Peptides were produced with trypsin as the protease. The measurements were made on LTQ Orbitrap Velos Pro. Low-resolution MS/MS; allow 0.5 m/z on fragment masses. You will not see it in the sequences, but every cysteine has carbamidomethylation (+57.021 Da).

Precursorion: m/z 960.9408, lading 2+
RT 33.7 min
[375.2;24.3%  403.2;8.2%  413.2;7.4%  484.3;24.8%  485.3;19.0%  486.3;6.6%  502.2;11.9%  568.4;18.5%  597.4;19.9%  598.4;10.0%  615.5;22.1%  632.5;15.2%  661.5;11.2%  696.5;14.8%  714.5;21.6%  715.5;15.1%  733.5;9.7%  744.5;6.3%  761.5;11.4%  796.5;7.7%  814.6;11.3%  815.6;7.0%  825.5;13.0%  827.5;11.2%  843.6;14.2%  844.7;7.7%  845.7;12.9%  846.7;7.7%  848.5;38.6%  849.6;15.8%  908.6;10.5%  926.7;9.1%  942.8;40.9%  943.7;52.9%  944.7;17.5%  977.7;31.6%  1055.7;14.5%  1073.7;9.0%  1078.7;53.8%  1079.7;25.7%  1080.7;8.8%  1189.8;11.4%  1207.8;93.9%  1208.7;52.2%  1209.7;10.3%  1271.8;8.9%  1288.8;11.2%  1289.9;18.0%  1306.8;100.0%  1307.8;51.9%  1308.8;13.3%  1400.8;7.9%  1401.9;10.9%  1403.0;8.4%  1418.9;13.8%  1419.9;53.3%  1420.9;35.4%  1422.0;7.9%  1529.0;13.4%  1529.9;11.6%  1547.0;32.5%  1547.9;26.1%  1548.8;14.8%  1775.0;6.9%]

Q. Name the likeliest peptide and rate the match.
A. TEGDVIVESETEEQPMK (high)

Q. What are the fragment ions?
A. 1306.8 (y11), 1207.8 (y10), 1078.7 (y9), 1419.9 (y12), 1208.7 (y10 iso1), 1307.8 (y11 iso1), 1420.9 (y12 iso1), 1547.0 (b14), 1547.9 (b14 iso1), 1079.7 (y9 iso1), 484.3 (b5-H2O), 375.2 (y3 or a4), 615.5 (b6), 714.5 (b7), 597.4 (b6-H2O), 1289.9 (b12), 632.5 (y5), 696.5 (b7-H2O), 843.6 (b8), 1418.9 (b13), 1529.0 (b14-H2O), 825.5 (b8-H2O), 502.2 (b5), 761.5 (y6), 1189.8 (y10-H2O), 1288.8 (y11-H2O), 1401.9 (y12-H2O), 598.4 (b6-H2O iso1), 1271.8 (b12-H2O), 1403.0 (y12-H2O iso1), 403.2 (b4), 1400.8 (b13-H2O), 1775.0 (b16), 744.5 (y6-NH3)

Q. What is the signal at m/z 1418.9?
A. The signal at m/z 1418.9 corresponds to b13, namely the first 13 residues (TEGDVIVESETEE), charge 1+.